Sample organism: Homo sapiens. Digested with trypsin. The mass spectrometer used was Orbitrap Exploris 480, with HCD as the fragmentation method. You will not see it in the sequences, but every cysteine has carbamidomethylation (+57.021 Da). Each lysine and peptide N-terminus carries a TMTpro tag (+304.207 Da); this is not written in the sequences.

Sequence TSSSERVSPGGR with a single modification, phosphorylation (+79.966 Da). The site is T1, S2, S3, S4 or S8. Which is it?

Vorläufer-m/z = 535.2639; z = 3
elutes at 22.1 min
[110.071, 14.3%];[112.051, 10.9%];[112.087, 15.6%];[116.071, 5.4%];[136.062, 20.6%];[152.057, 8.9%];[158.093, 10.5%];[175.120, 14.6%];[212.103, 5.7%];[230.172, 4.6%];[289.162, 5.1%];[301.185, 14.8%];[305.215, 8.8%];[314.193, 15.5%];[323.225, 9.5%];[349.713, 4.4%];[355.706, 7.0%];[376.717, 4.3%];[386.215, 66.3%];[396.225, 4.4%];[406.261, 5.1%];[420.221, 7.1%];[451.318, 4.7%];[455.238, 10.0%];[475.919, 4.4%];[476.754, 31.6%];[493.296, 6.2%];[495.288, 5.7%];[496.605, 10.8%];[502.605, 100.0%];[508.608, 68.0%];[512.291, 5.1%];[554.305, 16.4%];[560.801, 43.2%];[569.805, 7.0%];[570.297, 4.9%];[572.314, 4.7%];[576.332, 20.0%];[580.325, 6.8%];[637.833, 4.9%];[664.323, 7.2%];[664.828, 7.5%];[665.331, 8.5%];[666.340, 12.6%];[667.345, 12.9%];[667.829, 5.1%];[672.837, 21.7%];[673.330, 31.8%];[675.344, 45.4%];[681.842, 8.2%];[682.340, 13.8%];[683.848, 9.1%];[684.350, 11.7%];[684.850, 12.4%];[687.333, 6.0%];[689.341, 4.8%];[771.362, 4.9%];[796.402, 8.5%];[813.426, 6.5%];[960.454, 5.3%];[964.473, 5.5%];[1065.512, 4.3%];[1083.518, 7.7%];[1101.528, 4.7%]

Position of the modification: S8. Written out: TSSSERVS[+79.9663]PGGR. A fit to b6++ at 476.754 and b5 at 796.402 is obtained with S8 and not with S4. Compatible with b6++ at 476.754, b3 at 580.325 and b5 at 796.402: S8. Not compatible: S3. The ion evidence from b6++ at 476.754, b3 at 580.325 and b5 at 796.402 matches a modified S8 and not a modification on S2.

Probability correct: 0.99
Peak identities: precursor-H3PO4+++ at 502.605 | y4 at 386.215 | b8-H3PO4++ at 560.801 | b6++ at 476.754 | y6-H3PO4 at 554.305 | R-NH3 immonium at 112.087 | y1 at 175.120 | b11-H3PO4++ at 666.340 | y1-NH3 at 158.093 | y5-H3PO4 at 455.238 | intact tag at 305.215 | b5 at 796.402 | y7-H3PO4++ at 355.706 | b3 at 580.325 | b2 at 493.296 | internal PGG at 212.103 | y3 at 289.162 | b1 at 406.261 | b10-H3PO4++ at 637.833